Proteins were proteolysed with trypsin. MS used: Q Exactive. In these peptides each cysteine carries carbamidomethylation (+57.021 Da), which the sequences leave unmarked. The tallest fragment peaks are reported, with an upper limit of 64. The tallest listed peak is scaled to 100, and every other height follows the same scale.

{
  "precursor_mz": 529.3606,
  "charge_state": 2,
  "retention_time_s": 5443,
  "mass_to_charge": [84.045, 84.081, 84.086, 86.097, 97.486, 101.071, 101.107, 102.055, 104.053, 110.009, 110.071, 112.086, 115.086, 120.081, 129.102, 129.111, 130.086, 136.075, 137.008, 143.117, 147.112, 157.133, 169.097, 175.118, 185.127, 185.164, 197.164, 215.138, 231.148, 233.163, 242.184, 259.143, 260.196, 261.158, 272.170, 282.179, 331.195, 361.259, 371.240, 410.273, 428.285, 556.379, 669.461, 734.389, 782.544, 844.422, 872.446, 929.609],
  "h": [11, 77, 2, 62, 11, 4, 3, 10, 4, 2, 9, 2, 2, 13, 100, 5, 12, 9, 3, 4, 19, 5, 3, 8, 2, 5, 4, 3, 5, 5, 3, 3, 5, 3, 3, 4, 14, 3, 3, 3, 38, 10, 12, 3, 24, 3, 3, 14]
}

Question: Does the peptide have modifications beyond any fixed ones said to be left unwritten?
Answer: No modification to report.

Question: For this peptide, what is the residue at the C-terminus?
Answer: K = lysine.

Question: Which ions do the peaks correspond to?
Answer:
147.112: y1
260.196: y2
428.285: y4
556.379: y5
669.461: y6
782.544: y7
929.609: y8
129.102: y1-H2O
130.086: y1-NH3
242.184: y2-H2O
410.273: y4-H2O
259.143: b2-NH3
371.240: b3-H2O
101.107: a1
361.259: a3
282.179: internal-PAI
84.081: K-NH3 immonium
86.097: L/I immonium
120.081: F immonium

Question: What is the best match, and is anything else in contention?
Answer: KFILKPAIK
Posterior probability: 99%

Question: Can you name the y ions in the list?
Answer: y1, y2, y4, y5, y6, y7 and y8.